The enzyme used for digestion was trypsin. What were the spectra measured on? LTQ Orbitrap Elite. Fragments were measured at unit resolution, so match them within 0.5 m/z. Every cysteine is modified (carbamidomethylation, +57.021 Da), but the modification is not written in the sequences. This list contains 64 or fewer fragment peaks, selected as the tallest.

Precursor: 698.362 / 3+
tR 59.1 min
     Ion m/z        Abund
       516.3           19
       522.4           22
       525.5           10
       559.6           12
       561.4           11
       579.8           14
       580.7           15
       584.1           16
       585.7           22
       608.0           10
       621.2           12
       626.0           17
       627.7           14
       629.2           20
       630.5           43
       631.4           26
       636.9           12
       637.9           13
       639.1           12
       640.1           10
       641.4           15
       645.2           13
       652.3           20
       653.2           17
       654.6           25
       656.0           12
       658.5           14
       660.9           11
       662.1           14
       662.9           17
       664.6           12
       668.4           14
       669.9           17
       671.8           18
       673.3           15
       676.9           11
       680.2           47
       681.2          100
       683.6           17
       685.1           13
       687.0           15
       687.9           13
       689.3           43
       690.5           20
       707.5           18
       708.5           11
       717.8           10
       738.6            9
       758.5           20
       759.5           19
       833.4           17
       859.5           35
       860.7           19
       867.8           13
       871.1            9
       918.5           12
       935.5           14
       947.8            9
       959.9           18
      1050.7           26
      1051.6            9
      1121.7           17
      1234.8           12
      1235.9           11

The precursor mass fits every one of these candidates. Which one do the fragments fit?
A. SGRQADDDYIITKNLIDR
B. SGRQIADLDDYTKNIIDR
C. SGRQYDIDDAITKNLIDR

SGRQYDIDDAITKNLIDR, listed as C. Count the b and y ions that match: 10 for A, 9 for B and 17 for C.

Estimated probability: 0.99
Ions assigned: 516.3: y4 | 522.4: y9^2+ | 561.4: b10^2+ | 630.5: y5 | 668.4: b12^2+ | 689.3: b6-H2O | 707.5: b6 | 758.5: y6 | 859.5: y7 | 860.7: y7 iso1 | 935.5: b8 | 1050.7: b9 | 1051.6: b9 iso1 | 1121.7: b10 | 1234.8: b11 | 1235.9: b11 iso1